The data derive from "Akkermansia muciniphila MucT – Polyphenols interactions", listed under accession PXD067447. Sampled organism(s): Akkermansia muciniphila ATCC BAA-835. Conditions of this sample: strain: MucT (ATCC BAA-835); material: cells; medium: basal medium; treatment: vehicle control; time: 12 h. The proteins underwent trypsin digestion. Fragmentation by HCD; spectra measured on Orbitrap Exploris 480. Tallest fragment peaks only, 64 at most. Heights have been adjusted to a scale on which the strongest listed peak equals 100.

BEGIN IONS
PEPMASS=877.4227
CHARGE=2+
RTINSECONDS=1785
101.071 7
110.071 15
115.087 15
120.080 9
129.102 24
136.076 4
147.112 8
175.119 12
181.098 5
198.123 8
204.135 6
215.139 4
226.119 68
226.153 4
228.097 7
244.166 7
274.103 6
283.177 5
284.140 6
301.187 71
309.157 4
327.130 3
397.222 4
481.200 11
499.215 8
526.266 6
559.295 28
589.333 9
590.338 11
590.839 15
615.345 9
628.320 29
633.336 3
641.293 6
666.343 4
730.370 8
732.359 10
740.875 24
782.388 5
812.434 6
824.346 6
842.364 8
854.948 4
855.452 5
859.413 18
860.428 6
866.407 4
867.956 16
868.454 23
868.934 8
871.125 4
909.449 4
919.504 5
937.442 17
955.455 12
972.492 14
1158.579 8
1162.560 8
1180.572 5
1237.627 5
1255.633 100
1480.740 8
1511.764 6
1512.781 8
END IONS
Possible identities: {"DGTPQPWLEDGGSIPGK": "99%"}
PTMs: none | Share of listed intensity explained: 61% | Backbone bonds with an ion: 10 of 16 | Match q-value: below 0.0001 | Protein: Prepilin-type N-terminal cleavage/methylation domain-containing protein (Amuc_1524, B2ULF8) | Measured neutral mass: 1752.831 Da | Stretches of unproven order: D1-T3, P4-Q5, G11-I14
Interpreted peaks:
147.112 → y1
204.135 → y2
301.187 → y3
615.345 → y7
730.370 → y8
859.413 → y9
972.492 → y10
1158.579 → y11
1255.633 → y12
628.320 → y12²⁺
1480.740 → y14
740.875 → y14²⁺
274.103 → b3
499.215 → b5
129.102 → y1-H2O
283.177 → y3-H2O
1237.627 → y12-H2O
732.359 → y14-NH3²⁺
782.388 → y15-H2O²⁺
481.200 → b5-H2O
198.123 → int(PQ-CO)
226.119 → int(PQ)
284.140 → int(PW)
397.222 → int(PWL)
526.266 → int(PWLE)
641.293 → int(PWLED)
101.071 → immonium Q